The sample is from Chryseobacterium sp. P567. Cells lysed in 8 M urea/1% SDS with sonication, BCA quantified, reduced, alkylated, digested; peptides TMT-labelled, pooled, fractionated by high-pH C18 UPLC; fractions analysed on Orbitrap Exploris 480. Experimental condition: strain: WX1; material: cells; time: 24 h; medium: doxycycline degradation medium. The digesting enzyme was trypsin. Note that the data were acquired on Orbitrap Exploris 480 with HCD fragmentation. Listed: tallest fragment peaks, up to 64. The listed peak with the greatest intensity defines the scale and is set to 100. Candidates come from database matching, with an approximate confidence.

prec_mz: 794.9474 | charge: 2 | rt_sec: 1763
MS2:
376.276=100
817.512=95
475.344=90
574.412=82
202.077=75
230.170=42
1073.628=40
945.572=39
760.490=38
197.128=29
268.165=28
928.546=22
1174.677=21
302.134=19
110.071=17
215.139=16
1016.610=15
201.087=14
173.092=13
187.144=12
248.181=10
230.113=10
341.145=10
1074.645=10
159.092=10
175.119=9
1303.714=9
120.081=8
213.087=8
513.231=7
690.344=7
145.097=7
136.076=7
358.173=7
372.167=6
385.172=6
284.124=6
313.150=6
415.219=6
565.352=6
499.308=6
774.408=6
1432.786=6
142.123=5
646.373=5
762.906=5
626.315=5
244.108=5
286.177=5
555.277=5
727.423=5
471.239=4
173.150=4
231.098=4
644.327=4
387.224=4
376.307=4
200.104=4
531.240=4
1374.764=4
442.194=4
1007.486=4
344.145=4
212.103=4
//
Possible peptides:
1. LTAETGAQGWVVK[TMT6plex]	99%
Bonds covered: 11 of 12
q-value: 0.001
Assignments:
mz,ion
145.097,int TA-CO
159.092,imm(W)
173.092,int TA
187.144,a2
197.128,b2-H2O
200.104,int AQ
201.087,int AE
212.103,int TGA-H2O
213.087,int ET-H2O
215.139,b2
230.113,int TGA
230.170,cleaved tag
231.098,int ET
244.108,int GW
268.165,b3-H2O
284.124,int TAE-H2O
286.177,b3
302.134,int TAE
358.173,int TGAQ
372.167,int QGW
376.276,y1
387.224,a4
415.219,b4
475.344,y2
555.277,b6-H2O
574.412,y3
626.315,b7-H2O
644.327,b7
760.490,y4
817.512,y5
928.546,y6-NH3
945.572,y6
1016.610,y7
1073.628,y8
1174.677,y9
1303.714,y10
1374.764,y11